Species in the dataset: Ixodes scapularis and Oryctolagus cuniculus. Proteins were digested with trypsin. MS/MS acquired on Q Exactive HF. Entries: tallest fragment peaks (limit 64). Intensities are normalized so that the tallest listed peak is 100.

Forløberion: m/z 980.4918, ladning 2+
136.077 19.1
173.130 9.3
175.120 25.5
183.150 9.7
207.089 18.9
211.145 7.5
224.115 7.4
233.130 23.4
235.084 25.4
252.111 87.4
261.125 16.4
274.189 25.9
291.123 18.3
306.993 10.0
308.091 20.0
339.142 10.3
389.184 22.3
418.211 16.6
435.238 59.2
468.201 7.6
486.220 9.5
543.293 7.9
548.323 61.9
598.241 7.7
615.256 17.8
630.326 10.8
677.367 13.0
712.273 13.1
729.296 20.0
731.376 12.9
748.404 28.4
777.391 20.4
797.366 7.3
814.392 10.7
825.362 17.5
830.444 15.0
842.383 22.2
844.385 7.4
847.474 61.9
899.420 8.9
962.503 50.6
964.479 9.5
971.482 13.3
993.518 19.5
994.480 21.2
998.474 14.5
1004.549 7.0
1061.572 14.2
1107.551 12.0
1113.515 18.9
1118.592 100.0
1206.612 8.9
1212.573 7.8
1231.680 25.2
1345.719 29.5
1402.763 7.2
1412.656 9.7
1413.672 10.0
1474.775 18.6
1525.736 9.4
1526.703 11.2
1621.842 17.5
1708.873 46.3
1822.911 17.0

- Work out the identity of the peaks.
  Imm-Y at 136.077, y1 at 175.120, LP-28 internal at 183.150, LP internal at 211.145, a2 at 224.115, PY-28 internal at 233.130, b2-17 at 235.084, b2 at 252.111, PY internal at 261.125, b3 at 339.142, y3-17 at 418.211, y3 at 435.238, b4-18 at 468.201, y4 at 548.323, b5 at 615.256, y5 at 677.367, b6-17 at 712.273, b6 at 729.296, y6-17 at 731.376, y6 at 748.404, a7 at 814.392, b7-17 at 825.362, y7-17 at 830.444, b7 at 842.383, y7 at 847.474, y8 at 962.503, p-18^2+ at 971.482, b9 at 998.474, y9 at 1061.572, y10 at 1118.592, b11 at 1212.573, y11 at 1231.680, y12 at 1345.719, b13 at 1412.656, y13 at 1474.775, b14 at 1525.736, y14 at 1621.842, y15 at 1708.873, y16 at 1822.911

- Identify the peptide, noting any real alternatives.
  HNSFENLGVDVAELPYR
Probability: 99%

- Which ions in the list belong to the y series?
  y1, y3, y4, y5, y6, y7, y8, y9, y10, y11, y12, y13, y14, y15 and y16.

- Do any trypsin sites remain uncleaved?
  No.